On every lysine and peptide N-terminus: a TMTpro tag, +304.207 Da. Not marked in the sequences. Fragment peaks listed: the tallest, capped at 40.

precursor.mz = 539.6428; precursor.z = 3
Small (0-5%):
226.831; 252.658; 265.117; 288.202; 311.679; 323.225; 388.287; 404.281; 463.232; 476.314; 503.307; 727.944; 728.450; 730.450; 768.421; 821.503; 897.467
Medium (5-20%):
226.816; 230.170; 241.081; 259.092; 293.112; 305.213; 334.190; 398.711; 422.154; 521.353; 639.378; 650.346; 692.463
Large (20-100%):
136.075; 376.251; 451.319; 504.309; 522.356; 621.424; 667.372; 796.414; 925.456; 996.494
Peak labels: imm. Y 136.075, int EE-H2O 241.081, int EE 259.092, int YE-CO 265.117, int YE 293.112, tag ion 305.213, b1 376.251, int YEE 422.154, y1 451.319, a2 476.314, b2 504.309, y2 522.356, y3 621.424, a3 639.378, b3-NH3 650.346, b3 667.372, y4 692.463, a4 768.421, b4 796.414, y5 821.503, a5 897.467, b5 925.456, b6 996.494
What it could be:
1) AQYEEAVAK	0.99
Modifications: only the fixed ones
Molecular formula: C60[13C]14H119N13[15N]4O22
Monoisotopic mass: 1615.9067 Da
Matched intensity: 87%
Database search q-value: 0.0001
Protein: DUF58 domain-containing protein (Bd2796, Q6MJI1)
Location: 244-252
Precursor neutral mass: 1615.907 Da

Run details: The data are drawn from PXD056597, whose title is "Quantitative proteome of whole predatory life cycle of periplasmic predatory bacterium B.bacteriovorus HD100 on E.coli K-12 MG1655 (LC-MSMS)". The sample comes from Bdellovibrio bacteriovorus HD100. Conditions of this sample: strain: HD100 and K-12 MG1655; material: cell pellet; genotype: wild type; medium: Ca/HEPES buffer. The digestion used trypsin. Mass spectrometer used: Orbitrap Fusion Lumos.